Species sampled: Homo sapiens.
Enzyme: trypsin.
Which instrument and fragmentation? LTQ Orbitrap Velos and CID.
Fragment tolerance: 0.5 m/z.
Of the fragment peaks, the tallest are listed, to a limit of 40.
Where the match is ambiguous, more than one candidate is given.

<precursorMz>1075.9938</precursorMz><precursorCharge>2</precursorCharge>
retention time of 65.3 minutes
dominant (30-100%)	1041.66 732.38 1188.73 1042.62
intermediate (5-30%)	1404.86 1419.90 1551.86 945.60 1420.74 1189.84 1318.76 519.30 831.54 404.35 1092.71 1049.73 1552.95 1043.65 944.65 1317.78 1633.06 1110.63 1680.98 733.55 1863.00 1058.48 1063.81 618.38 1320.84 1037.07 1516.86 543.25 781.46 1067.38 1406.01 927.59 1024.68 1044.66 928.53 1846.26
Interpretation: GPGTSAEFSEFPLVNVN(deam)DNR (prob. 0.80) or GPGTSAEFSEFPLVNVNDN(deam)R (prob. 0.15)
Positional isomers that this scan does not fully resolve.
Protein: Zinc finger protein 148 (ZNF148, Q9UQR1) | Protein positions: 759-778 | Organism: Homo sapiens
Marked peaks, taking the likeliest candidate: 404.35 -> y3; 519.30 -> y4; 618.38 -> y5; 732.38 -> y6; 733.55 -> y6+i; 831.54 -> y7; 927.59 -> y8-17; 944.65 -> y8; 945.60 -> b10-18; 1024.68 -> y9-17; 1041.66 -> y9; 1042.62 -> y9+i; 1067.38 -> p-18^2; 1092.71 -> b11-18; 1110.63 -> b11; 1188.73 -> y10; 1189.84 -> y10+i; 1317.78 -> y11; 1320.84 -> b13; 1404.86 -> y12; 1406.01 -> y12+i; 1419.90 -> b14; 1420.74 -> b14+i; 1516.86 -> b15-17; 1551.86 -> y13; 1552.95 -> y13+i; 1633.06 -> b16; 1680.98 -> y14; 1863.00 -> b18